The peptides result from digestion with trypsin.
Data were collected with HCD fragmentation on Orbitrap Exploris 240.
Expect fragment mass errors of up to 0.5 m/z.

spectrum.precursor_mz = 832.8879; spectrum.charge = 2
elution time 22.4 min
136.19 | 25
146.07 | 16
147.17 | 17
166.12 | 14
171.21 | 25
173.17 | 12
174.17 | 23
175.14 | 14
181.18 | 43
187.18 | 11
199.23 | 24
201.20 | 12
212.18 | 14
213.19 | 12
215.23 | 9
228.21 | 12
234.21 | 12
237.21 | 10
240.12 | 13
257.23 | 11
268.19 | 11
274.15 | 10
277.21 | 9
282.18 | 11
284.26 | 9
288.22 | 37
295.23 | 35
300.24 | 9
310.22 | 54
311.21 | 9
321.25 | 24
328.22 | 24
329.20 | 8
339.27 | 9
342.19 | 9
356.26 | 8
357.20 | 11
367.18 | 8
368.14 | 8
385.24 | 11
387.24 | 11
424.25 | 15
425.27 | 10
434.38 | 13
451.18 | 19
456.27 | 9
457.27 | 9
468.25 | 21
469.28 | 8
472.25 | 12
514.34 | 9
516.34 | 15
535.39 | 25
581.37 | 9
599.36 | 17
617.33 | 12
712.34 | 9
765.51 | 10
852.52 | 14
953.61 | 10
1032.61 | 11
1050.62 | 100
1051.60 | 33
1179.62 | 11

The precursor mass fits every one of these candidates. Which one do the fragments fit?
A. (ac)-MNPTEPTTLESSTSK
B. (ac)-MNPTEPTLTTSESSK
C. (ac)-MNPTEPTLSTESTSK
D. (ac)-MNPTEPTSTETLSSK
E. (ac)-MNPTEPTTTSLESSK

Best fit: D
The matched b and y ions number 10 for A, 11 for B, 10 for C, 14 for D and 11 for E.

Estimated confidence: firm, 99%
Ions assigned: y10 = 1050.62 | b2 = 288.22 | y10 13C = 1051.60 | y5 = 535.39 | y3 = 321.25 | b1 = 174.17 | b4-H2O = 468.25 | y1 = 147.17 | a1 = 146.07 | y8 = 852.52 | y4 = 434.38 | y2 = 234.21 | a3 = 357.20 | y11 = 1179.62 | b3 = 385.24 | y10-H2O = 1032.61 | y9 = 953.61 | y7 = 765.51 | b6 = 712.34 | b3-H2O = 367.18